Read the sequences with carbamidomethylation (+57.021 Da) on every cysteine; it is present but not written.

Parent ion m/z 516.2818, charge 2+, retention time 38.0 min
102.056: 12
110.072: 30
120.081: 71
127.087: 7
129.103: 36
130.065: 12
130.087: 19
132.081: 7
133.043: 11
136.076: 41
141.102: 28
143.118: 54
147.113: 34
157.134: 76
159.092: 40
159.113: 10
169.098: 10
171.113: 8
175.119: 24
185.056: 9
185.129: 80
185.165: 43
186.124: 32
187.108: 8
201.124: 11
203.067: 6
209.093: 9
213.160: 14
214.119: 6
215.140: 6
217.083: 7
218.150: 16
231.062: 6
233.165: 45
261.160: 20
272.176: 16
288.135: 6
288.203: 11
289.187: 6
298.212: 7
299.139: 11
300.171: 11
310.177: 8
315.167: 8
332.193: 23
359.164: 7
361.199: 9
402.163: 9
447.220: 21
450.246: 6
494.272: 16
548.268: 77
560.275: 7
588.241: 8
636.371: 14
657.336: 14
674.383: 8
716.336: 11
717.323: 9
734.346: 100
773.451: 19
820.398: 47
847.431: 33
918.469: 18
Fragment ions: y1-H2O (129.103), y1-NH3 (130.087), y1 (147.113), a2 (157.134), imm(W) (159.092), b2 (185.129), y2-NH3 (201.124), internal TD (217.083), y2 (218.150), internal IW-CO (272.176), internal WT (288.135), b3 (298.212), internal IW (300.171), y3-NH3 (315.167), y3 (332.193), y6-NH3^2+ (359.164), internal TDNA (402.163), y4 (447.220), y5 (548.268), y6-H2O (716.336), y6-NH3 (717.323), y6 (734.346), y7 (847.431), y8 (918.469)
Sequence: LAIWTDNAK (prob. 0.99)
Mods: none | Formula: C47H74N12O14 | Monoisotopic mass: 1030.5447 Da | Precursor mass error: +4.2 ppm | Matched intensity: 49% | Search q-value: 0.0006 | Measured neutral mass: 1030.549 Da | Order taken from the database: none

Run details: Taxon: Actinia fragacea. Recorded for this sample: extract: SDT buffer protein extract, trypsin digest. Digestion of the proteins employed trypsin. Acquisition: HCD on Q Exactive HF.